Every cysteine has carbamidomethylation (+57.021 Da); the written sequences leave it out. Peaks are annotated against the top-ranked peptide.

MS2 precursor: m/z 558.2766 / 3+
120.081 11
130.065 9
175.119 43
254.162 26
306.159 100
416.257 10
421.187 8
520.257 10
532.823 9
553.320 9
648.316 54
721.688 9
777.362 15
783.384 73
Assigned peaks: 175.119 [y1 +R] | 306.159 [y2 +M] | 421.187 [y3 +D] | 520.257 [y4 +V] | 648.316 [y6 +GA] | 777.362 [y7 +E] | 254.162 [b2 +RP] | 553.320 [b4 +WL] | 783.384 [b6 +DD]
Possible peptides:
1. RPWLDDLEGAVDMR | firm, 99%
Error: +2.4 ppm; Matched intensity: 88%; Backbone bonds with an ion: 9 of 13; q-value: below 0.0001; Order not fixed by the main ion series: R1-P2, W3-L4, G9-A10

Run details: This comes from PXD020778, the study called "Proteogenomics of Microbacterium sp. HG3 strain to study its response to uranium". Sampled organism(s): Microbacterium sp. Recorded for this sample: strain: HG3. The sample was digested using trypsin. Recorded on Q Exactive HF.